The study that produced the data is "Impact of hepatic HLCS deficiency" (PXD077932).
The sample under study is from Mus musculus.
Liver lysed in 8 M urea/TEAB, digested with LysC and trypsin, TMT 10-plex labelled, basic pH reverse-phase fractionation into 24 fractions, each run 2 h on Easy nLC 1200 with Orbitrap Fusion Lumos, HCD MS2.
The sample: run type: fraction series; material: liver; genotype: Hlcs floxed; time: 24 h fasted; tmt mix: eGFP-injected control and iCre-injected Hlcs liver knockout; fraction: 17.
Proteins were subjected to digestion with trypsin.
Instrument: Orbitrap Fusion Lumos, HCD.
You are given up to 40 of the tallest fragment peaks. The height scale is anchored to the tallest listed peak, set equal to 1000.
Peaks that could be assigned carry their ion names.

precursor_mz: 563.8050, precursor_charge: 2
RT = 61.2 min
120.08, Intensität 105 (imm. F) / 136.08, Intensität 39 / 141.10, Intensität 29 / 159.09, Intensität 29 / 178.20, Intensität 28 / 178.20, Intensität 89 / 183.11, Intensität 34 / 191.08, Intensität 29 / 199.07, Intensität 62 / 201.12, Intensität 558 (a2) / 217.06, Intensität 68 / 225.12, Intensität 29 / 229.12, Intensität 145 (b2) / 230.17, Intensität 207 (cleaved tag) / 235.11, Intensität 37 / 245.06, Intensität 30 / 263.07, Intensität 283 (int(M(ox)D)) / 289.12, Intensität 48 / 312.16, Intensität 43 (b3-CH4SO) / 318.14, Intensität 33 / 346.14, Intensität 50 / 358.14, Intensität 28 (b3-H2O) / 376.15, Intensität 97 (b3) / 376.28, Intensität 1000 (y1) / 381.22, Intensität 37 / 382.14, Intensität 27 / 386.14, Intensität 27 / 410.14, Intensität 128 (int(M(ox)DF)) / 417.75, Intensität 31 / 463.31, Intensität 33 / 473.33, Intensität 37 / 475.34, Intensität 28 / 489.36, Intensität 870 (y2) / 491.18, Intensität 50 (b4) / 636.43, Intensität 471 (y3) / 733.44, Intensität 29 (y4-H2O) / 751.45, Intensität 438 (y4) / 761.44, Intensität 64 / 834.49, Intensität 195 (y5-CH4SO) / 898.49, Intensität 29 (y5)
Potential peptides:
* DIM(ox)DFLK(tmt): 99%
Formula: C48[13C]4H84N9[15N]O15S | Calculated mass: 1125.5943 Da | Error: +1.0 ppm | Share of listed intensity explained: 84% | Cleavages seen: 5 of 6 | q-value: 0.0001